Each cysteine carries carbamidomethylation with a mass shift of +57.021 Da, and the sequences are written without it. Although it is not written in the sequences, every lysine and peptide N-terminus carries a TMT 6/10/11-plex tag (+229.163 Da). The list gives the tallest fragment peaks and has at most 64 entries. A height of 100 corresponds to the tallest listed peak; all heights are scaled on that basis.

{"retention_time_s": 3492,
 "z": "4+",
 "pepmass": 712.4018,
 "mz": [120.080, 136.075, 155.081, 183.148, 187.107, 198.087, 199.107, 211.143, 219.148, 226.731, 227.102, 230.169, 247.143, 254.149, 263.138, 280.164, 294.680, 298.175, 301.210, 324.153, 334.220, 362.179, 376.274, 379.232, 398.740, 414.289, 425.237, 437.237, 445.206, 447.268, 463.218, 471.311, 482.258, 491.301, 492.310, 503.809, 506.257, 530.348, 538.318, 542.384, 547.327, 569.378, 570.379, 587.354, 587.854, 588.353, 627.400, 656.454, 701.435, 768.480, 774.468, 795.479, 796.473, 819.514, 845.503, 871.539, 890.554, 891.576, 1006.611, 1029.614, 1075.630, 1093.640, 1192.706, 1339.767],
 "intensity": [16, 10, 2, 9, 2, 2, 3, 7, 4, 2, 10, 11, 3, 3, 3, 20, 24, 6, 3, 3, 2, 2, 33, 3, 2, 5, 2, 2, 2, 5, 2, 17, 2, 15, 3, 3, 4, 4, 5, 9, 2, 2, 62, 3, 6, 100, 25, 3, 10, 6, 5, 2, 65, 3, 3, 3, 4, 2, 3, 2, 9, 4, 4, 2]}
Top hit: AIGVPEPLSVFVDTYGTGLIPDK 0.99
Formula: C127[13C]8H214N26[15N]2O38 | Precursor mass error: -3.6 ppm | Explained intensity: 82% | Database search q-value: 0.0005 | Order not fixed by the main ion series: P5-E6, P7-L8, V12-Y15, G16-T17, G18-L19
Annotation: 588.353 [y3]; 796.473 [b6]; 570.379 [b4]; 376.274 [y1]; 294.680 [y3 2+]; 280.164 [int. PLS-H2O]; 471.311 [b3]; 120.080 [immonium F]; 491.301 [y2]; 230.169 [intact tag]; 227.102 [int. PE]; 136.075 [immonium Y]; 701.435 [y4]; 183.148 [int. PL-CO]; 542.384 [a4]; 1075.630 [b9-H2O]; 211.143 [int. PL]; 298.175 [int. PLS]; 768.480 [a6]; 414.289 [b2]; 1192.706 [b10]; 219.148 [int. VF-CO]; 1093.640 [b9]; 301.210 [b1]; 199.107 [int. PE-CO]; 1006.611 [b8]; 247.143 [int. VF]; 871.539 [y6]; 492.310 [y2 isotope]; 254.149 [int. GVP]; 324.153 [int. PEP]; 1029.614 [y8]; 1339.767 [b11]; 437.237 [int. PEPL]; 187.107 [int. SV]; 463.218 [int. FVDT]

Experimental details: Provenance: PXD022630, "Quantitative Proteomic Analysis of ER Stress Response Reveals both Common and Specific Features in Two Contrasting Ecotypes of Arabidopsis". The sample was sourced from Arabidopsis thaliana. Sample conditions: material: whole seedlings. The digest was prepared with trypsin. Instrument = Q Exactive; fragmentation = HCD.